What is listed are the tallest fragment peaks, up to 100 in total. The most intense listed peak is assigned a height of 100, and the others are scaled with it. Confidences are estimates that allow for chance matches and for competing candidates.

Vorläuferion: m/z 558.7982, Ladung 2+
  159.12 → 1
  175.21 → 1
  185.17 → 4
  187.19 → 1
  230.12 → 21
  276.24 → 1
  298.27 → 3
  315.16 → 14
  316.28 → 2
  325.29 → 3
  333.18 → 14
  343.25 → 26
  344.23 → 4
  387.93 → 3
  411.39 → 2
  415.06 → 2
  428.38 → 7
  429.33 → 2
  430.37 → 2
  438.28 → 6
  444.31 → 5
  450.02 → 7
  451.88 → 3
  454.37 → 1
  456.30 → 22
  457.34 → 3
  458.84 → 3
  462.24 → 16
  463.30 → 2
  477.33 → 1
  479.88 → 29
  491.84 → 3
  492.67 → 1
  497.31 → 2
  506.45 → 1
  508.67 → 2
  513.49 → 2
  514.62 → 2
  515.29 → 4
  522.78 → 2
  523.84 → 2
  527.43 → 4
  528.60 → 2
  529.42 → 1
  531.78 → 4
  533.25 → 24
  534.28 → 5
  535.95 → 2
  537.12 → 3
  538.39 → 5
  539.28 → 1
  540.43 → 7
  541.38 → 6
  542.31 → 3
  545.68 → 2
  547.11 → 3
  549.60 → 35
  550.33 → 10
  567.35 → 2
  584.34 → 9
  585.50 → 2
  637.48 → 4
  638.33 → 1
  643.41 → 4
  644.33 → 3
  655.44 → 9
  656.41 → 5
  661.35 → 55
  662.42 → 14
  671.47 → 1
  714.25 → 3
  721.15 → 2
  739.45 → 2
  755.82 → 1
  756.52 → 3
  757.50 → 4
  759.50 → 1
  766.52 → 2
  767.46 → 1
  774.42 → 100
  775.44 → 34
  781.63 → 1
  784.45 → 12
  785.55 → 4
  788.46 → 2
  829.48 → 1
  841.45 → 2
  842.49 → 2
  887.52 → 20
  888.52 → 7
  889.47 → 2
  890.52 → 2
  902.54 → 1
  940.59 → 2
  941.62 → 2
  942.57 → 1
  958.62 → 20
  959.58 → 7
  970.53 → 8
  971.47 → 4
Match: SAAILQAEGEK
Estimated confidence: 99%
Elemental formula: C47H81N13O18
Calculated mass: 1115.5823 Da
Error: -0.4 ppm
Backbone bonds with an ion: 9 of 10
Precursor neutral mass: 1115.582 Da
Order not shown by the fragments: S1-A2
Explained peaks:
333.18 y3
462.24 y4
533.25 y5
661.35 y6
774.42 y7
887.52 y8
958.62 y9
479.88 y9^2
230.12 b3
343.25 b4
456.30 b5
584.34 b6
655.44 b7
784.45 b8
841.45 b9
970.53 b10
643.41 y6-18
940.59 y9-18
325.29 b4-18
438.28 b5-18
567.35 b6-17
637.48 b7-18
315.16 y3-18 or a4
549.60 precursor-18^2
457.34 b5 M+1
463.30 y4 M+1
534.28 y5 M+1
585.50 b6 M+1
656.41 b7 M+1
662.42 y6 M+1
775.44 y7 M+1
785.55 b8 M+1
888.52 y8 M+1
959.58 y9 M+1
971.47 b10 M+1

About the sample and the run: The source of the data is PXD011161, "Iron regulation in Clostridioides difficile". Species: Clostridioides difficile 050-P50-2011. The study examines how Clostridioides difficile adapts to iron limitation and what role the ferric uptake regulator Fur plays, using transcriptomics, proteomics and metabolomics. Wild type and a fur mutant were grown in minimal medium with low (0.2 µM) or high (15 µM) iron and harvested in exponential phase. Recorded for this sample: material: cells (cytoplasmic proteome); genotype: wild type; treatment: low iron; dose: 0.2 µM iron; time: exponential growth phase; medium: Clostridium difficile minimal medium (CDMM). Digest: trypsin. Note that the data were acquired on LTQ Orbitrap Elite with CID fragmentation. Fragments were measured at unit resolution, so match them within 0.5 m/z.